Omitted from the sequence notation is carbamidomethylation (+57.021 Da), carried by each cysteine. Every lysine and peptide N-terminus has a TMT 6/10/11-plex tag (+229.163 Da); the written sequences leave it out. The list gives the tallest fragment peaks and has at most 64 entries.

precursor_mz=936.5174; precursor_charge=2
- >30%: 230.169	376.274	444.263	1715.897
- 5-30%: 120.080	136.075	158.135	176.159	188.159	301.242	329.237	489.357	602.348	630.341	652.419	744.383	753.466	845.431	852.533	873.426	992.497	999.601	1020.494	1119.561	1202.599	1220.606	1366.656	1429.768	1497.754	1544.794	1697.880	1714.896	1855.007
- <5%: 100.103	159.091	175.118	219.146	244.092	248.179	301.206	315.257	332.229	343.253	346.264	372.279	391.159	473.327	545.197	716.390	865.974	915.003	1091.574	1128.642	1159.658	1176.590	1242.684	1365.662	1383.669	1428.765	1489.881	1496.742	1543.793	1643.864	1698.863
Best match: VDWNEFVTYLK (99%)
Modifications: only the fixed ones | Formula: C84[13C]8H136N16[15N]2O23 | Matched intensity: 73% | From protein: EF-hand domain-containing protein (NEMVEDRAFT_v1g247152, A7SSK5) | Order not fixed by the main ion series: none
Interpreted peaks:
imm F: 120.080
imm Y: 136.075
imm W: 159.091
whole tag: 230.169
int NE: 244.092
a1: 301.242
b1: 329.237
y1: 376.274
int NEF: 391.159
b2: 444.263
y2: 489.357
int DWNE: 545.197
a3: 602.348
b3: 630.341
y3: 652.419
a4: 716.390
b4: 744.383
y4: 753.466
a5: 845.431
y5: 852.533
b5: 873.426
a6: 992.497
y6: 999.601
b6: 1020.494
b7: 1119.561
y7: 1128.642
b8-H2O: 1202.599
b8: 1220.606
y8: 1242.684
b9-H2O: 1365.662
b9: 1383.669
y9: 1428.765
b10: 1496.742
y10: 1543.793

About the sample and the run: The specimen is from Nematostella vectensis. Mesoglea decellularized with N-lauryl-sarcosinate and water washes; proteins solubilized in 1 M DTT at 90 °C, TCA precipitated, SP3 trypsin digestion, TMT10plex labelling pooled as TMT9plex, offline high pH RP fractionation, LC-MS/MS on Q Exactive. Sample conditions: material: decellularized mesoglea (extracellular matrix). Proteolysis: trypsin. These spectra were measured on Q Exactive.